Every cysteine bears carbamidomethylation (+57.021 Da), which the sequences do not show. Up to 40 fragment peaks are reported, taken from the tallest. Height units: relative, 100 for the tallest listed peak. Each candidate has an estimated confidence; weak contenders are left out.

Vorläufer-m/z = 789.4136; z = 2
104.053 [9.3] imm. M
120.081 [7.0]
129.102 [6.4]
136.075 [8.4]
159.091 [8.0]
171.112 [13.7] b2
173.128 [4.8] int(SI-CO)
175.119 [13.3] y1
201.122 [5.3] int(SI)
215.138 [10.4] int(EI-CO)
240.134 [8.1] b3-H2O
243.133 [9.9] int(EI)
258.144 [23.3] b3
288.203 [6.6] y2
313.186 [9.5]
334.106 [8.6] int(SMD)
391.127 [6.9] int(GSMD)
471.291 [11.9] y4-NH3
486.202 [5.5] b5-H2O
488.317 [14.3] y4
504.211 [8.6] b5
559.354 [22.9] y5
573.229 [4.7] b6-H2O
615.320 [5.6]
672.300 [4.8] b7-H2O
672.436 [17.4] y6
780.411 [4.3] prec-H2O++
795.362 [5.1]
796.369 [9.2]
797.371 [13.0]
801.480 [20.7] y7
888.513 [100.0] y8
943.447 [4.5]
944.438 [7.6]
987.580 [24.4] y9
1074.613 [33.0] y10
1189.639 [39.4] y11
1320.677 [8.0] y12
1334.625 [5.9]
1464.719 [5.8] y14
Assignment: LGSMDSVSEIASIIR
How sure: secure, 99%
Modifications: none; Elemental formula: C66H116N18O24S; Calculated monoisotopic mass: 1576.8131 Da; Intensity explained: 83%; Bonds covered: 13 of 14; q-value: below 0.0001; Protein match: Nuclear pore protein (AXG93_4360s1360, A0A176W2U5); Species: Marchantia polymorpha; Neutral mass: 1576.813 Da; Order not fixed by the main ion series: S12-I13

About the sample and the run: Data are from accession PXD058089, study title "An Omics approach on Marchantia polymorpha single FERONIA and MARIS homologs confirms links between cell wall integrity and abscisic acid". Source species: Marchantia polymorpha. Thalli with rhizoids ground, urea/DTT extraction, chloroform-methanol precipitation, trypsin digest; pooled library SCX StageTip fractionation; EASY-nLC 1200 C18 nanoLC, Q Exactive Plus, data-dependent Top15 HCD. Recorded for this sample: run type: fraction series; material: thallus with rhizoids; pooled conditions: Tak-1, Tak-2, Mpfer-1, Mpmri-1; extract: strong cation exchange fractionation; fraction: SCX fraction 8. Proteins were proteolysed with trypsin. Which instrument and fragmentation? Q Exactive Plus and HCD.